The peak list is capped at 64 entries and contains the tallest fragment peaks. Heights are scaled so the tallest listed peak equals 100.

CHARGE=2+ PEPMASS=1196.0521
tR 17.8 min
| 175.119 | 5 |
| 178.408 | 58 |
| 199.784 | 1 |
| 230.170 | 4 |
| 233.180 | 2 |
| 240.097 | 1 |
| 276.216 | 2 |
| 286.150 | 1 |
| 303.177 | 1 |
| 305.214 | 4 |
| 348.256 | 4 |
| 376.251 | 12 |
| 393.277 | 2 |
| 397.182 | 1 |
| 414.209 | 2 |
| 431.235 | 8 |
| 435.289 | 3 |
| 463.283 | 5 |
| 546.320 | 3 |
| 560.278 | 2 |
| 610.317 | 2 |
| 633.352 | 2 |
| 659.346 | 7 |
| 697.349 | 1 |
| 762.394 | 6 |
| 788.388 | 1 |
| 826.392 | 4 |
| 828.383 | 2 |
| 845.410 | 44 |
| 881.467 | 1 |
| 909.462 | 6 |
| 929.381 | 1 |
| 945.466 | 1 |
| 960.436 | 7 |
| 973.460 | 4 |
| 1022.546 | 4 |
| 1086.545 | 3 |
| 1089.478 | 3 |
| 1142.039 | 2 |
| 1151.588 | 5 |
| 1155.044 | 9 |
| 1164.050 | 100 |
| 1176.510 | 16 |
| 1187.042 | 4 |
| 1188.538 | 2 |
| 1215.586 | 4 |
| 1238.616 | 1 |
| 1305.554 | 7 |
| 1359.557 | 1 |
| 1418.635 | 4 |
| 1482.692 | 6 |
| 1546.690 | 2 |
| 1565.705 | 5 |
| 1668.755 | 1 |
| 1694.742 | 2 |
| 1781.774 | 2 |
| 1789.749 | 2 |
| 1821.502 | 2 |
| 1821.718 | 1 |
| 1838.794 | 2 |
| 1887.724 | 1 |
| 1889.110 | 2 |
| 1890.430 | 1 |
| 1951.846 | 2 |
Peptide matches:
1) [+304.2071]-ASM[+15.9949]SEFLESEDGEVEQQR	0.99
Mods: a TMTpro tag on the N-terminus and oxidation on M3 | Elemental formula: C92[13C]7H156N24[15N]2O40S | Precursor mass error: +1.2 ppm | Backbone bonds with an ion: 17 of 17 | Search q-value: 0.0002 | Species: Homo sapiens | Neutral mass: 2390.090 Da | Order not fixed by the main ion series: none
Peak assignments:
- 175.119: y1+
- 303.177: y2+
- 431.235: y3+
- 560.278: y4+
- 659.346: y5+
- 788.388: y6+
- 845.410: y7+
- 960.436: y8+
- 1089.478: y9+
- 1176.510: y10+
- 1305.554: y11+
- 1418.635: y12+
- 1565.705: y13+
- 1694.742: y14+
- 1781.774: y15+
- 376.251: b1+
- 463.283: b2+
- 610.317: b3+
- 697.349: b4+
- 826.392: b5+
- 973.460: b6+
- 1086.545: b7+
- 1215.586: b8+
- 1546.690: b11+
- 286.150: y2-NH3+
- 414.209: y3-NH3+
- 828.383: y7-NH3+
- 1951.846: y17-CH4SO+
- 546.320: b3-CH4SO+
- 633.352: b4-CH4SO+
- 762.394: b5-CH4SO+
- 909.462: b6-CH4SO+
- 1022.546: b7-CH4SO+
- 1151.588: b8-CH4SO+
- 1238.616: b9-CH4SO+
- 1482.692: b11-CH4SO+
- 1668.755: b13-CH4SO+
- 348.256: a1+
- 435.289: a2+
- 945.466: a6+
- 1164.050: precursor-CH4SO++
- 1187.042: precursor-H2O++
- 305.214: intact tag

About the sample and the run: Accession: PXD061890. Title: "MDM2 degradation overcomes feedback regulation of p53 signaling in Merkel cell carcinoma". This sample is of Homo sapiens origin. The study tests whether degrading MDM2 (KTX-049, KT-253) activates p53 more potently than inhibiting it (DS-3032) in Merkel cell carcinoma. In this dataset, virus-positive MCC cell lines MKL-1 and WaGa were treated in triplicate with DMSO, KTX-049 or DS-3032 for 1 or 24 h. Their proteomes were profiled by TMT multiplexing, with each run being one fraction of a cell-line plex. Digested with trypsin. Precursors were fragmented using HCD; instrument: Orbitrap Fusion Lumos.